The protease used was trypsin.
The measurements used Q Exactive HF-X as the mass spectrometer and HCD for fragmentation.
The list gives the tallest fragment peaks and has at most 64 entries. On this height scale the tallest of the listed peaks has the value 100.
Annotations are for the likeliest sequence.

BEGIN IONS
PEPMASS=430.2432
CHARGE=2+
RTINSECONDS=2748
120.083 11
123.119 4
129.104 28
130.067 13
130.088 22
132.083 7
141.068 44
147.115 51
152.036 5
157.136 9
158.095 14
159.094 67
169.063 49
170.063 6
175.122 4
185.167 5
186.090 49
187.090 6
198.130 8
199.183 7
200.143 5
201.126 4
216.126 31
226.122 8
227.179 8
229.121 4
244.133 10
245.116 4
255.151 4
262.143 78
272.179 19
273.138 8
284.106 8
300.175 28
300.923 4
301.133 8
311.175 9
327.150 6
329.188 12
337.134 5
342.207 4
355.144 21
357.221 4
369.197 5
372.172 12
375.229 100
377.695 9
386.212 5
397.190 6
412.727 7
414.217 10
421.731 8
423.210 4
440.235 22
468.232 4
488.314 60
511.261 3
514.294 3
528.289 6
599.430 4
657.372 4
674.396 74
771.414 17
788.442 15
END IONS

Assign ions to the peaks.
147.115 [y1+]; 262.143 [y2+]; 375.229 [y3+]; 488.314 [y4+]; 674.396 [y5+]; 788.442 [y6+]; 186.090 [b2+]; 372.172 [b3+]; 129.104 [y1-H2O+]; 130.088 [y1-NH3+]; 244.133 [y2-H2O+]; 245.116 [y2-NH3+]; 357.221 [y3-H2O+]; 657.372 [y5-NH3+]; 329.188 [y5-NH3++]; 771.414 [y6-NH3+]; 386.212 [y6-NH3++]; 169.063 [b2-NH3+]; 355.144 [b3-NH3+]; 468.232 [b4-NH3+]; 158.095 [a2+]; 421.731 [prec-NH3++]; 199.183 [internal LL-CO]; 201.126 [internal LD-CO]; 227.179 [internal LL]; 229.121 [internal LD]; 272.179 [internal WL-CO]; 273.138 [internal NW-CO]; 300.175 [internal WL]; 301.133 [internal NW]; 342.207 [internal LLD]; 414.217 [internal NWL]; 528.289 [internal WLLD]; 159.094 [imm. W]

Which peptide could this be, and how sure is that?
ANWLLDK, almost certain, 99%

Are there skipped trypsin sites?
No.

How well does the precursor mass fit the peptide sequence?
Theoretical m/z 430.2373; mass error +13.8 ppm.